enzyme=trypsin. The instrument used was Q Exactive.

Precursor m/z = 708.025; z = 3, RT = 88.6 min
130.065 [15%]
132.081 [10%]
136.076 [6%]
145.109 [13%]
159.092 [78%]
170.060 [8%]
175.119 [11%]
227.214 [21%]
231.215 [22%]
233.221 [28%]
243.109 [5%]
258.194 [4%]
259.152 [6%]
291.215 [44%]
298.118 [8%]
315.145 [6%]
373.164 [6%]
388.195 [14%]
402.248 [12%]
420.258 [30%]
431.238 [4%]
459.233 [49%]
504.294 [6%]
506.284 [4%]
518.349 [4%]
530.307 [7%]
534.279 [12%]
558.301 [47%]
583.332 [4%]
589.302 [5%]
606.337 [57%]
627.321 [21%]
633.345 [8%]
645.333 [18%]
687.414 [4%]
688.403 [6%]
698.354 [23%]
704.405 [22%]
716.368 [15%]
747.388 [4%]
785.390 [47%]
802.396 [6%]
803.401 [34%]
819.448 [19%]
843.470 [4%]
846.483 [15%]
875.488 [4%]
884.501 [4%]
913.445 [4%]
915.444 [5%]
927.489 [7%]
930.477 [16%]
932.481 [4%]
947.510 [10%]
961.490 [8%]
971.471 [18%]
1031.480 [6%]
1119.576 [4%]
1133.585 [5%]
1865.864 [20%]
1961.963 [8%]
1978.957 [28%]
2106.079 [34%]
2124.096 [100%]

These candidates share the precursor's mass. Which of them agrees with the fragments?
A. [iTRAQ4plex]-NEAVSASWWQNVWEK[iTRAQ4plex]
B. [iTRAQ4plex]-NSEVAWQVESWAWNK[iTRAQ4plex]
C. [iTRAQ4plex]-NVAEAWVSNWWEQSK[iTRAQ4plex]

[iTRAQ4plex]-NEAVSASWWQNVWEK[iTRAQ4plex], listed as A. Looking at matched b and y ions, we get 13 for A, 3 for B and 3 for C.

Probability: 99%
Peak annotations: 159.092 = imm W; 606.337 = y3+; 459.233 = b3+; 785.390 = b7-H2O+; 558.301 = b4+; 291.215 = y1+; 803.401 = b7+; 420.258 = y2+; 698.354 = b6-H2O+; 627.321 = b5-H2O+; 819.448 = y5+; 645.333 = b5+; 971.471 = b8-H2O+; 930.477 = y6-NH3+; 716.368 = b6+; 388.195 = b2+; 145.109 = whole tag; 402.248 = y2-H2O+; 947.510 = y6+; 530.307 = a4+; 373.164 = int. WW; 259.152 = b1+; 315.145 = int. WQ; 243.109 = int. QN; 1133.585 = y7+; 431.238 = a3+